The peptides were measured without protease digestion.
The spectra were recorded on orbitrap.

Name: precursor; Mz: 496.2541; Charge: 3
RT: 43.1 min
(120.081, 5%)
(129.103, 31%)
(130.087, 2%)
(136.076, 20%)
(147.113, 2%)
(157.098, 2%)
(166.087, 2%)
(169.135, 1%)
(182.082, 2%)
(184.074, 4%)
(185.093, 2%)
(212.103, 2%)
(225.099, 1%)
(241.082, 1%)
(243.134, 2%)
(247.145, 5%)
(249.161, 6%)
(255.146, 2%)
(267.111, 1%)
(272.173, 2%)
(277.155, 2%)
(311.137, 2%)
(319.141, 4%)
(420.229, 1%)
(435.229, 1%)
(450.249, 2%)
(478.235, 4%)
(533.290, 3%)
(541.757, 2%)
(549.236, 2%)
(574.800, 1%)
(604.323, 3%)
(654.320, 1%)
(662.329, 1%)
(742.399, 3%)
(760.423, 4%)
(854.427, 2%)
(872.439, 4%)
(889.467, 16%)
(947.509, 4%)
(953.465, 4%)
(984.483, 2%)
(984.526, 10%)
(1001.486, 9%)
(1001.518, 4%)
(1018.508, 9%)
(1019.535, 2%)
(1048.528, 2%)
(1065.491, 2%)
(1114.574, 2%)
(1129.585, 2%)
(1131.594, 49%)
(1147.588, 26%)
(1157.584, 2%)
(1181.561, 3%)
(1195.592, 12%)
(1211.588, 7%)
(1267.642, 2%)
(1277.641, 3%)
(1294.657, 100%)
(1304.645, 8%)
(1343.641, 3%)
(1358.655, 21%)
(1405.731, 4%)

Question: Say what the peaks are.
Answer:
166.087	y1
450.249	y3
953.465	y7
541.757	y8^2
1195.592	y9
1358.655	y10
604.323	y5-CH4SO
760.423	y6-CH4SO
889.467	y7-CH4SO
1018.508	y8-CH4SO
1131.594	y9-CH4SO
1294.657	y10-CH4SO
1304.645	b10-NH3
120.081	imm F
136.076	imm Y

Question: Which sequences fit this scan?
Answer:
* KYLEERAM(ox)RQF (secure)

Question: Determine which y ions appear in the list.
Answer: y1, y3, y7, y8, y9 and y10.

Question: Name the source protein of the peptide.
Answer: Angiomotin-like protein 2 (AMOTL2, Q9Y2J4), residues 572 to 582.

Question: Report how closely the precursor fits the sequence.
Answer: From the calculated m/z, 496.2539, an error of +0.4 ppm follows.

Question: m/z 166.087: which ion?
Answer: m/z 166.087: y1, the last residue (F), charge 1+.